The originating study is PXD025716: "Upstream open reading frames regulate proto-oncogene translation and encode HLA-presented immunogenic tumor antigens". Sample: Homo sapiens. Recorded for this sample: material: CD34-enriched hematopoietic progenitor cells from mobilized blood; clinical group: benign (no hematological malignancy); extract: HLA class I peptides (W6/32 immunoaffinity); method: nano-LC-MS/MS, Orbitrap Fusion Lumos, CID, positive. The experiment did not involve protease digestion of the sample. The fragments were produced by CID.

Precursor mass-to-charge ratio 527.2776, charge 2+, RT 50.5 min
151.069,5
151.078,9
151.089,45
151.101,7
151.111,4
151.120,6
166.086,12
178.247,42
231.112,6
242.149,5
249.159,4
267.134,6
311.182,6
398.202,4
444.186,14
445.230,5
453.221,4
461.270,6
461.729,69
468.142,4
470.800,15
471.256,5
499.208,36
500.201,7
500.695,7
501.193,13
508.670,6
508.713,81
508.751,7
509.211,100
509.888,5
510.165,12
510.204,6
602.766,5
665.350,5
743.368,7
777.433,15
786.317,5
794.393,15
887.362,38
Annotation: 242.149 [y2-H2O]; 311.182 [b3]; 461.729 [b8²⁺]; 665.350 [b6]; 743.368 [y6]; 794.393 [b7]
Sequence: GPRPWAEQL (confident)
Mods: none
Chemical formula: C48H72N14O13
Theoretical neutral mass: 1052.5403 Da
Cleavages seen: 4 of 8
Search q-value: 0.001
Species: Homo sapiens
Residues whose order the peaks leave open: G1-R3, P4-A6